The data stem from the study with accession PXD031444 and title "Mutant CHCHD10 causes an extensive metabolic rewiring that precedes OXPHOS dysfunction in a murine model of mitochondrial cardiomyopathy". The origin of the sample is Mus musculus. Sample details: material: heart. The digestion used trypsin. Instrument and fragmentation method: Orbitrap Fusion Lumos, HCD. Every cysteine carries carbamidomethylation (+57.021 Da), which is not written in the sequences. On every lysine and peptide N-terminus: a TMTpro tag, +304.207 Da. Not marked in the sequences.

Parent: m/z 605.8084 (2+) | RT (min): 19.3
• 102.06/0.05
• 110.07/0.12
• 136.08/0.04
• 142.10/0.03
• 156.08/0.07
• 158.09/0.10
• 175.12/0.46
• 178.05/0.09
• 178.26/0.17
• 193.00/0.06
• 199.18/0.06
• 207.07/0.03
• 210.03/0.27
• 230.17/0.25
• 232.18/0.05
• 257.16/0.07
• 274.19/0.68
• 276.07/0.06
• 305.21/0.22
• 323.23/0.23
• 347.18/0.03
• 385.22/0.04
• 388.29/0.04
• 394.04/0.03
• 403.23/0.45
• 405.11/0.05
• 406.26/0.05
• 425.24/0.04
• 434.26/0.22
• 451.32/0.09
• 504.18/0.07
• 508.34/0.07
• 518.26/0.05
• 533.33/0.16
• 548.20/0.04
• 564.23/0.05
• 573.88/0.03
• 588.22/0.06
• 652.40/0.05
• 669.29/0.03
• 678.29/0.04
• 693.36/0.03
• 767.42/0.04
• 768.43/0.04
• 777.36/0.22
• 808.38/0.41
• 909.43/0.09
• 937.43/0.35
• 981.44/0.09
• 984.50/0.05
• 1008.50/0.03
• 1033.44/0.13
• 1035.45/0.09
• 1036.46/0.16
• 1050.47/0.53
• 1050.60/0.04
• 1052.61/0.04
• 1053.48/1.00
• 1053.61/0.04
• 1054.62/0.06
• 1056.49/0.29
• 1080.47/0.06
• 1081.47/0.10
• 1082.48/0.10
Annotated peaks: y1 (175.12), y2 (274.19), y3 (403.23), y4 (518.26), y5 (678.29), y6 (777.36), b1 (434.26), b2 (533.33), b3 (693.36), b4 (808.38), b5 (937.43), y1-17 (158.09), y2-17 (257.16), y3-18 (385.22), a1 (406.26), a5 (909.43), int. CDE (405.11), int. VCDE (504.18), Imm-E (102.06), tag ion (305.21)
Best hit: EVCDEVR
Est. probability: 99%
Mods: only the fixed ones
Monoisotopic mass: 1209.5984 Da
Mass error: +3.2 ppm
Explained intensity: 43%
Backbone bonds with an ion: 6 of 6
Species: Mus musculus